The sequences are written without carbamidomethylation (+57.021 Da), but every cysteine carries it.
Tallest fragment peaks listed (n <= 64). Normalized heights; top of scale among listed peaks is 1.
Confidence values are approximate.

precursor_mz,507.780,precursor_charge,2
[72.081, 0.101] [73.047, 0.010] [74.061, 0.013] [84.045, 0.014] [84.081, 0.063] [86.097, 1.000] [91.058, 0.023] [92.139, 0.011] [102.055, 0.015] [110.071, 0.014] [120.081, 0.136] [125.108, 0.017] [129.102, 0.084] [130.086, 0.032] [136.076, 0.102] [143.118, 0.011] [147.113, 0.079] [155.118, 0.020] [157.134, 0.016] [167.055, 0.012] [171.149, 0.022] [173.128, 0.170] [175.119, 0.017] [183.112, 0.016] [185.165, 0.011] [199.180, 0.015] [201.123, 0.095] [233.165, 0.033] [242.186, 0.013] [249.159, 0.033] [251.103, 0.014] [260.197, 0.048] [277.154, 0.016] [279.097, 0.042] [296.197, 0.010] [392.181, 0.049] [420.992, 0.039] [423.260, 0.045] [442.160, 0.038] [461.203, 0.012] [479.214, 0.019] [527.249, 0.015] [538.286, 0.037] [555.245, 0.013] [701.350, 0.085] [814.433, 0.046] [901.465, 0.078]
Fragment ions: 84.08 is imm(K-NH3), 86.10 is imm(L/I), 129.10 is y1-H2O, 130.09 is y1-NH3, 136.08 is imm(Y), 147.11 is y1, 173.13 is a2, 183.11 is b2-H2O, 201.12 is b2, 242.19 is y2-H2O, 249.16 is internal IY-CO, 251.10 is internal YD-CO, 260.20 is y2, 277.15 is internal IY, 279.10 is internal YD, 296.20 is b3-H2O, 392.18 is internal IYD, 423.26 is y3, 442.16 is internal YDY, 479.21 is internal SIYD, 538.29 is y4, 555.25 is internal IYDY, 701.35 is y5, 814.43 is y6, 901.47 is y7
Potential peptides:
* LSIYDYLK - 99%
Molecular formula: C49H75N9O14; Monoisotopic mass: 1013.5433 Da; Bonds covered: 7 of 7; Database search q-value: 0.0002; Precursor neutral mass: 1013.545 Da; Order not fixed by the main ion series: none

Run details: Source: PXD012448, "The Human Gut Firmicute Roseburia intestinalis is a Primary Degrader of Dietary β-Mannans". The specimen is from Roseburia intestinalis L1-82. Recorded for this sample: strain: L1-82; genome: PRJNA30005; medium: YCFA with 0.5% glucose; time: mid-exponential phase. Digestion: trypsin. Mass spectrometer Q Exactive, fragmentation HCD.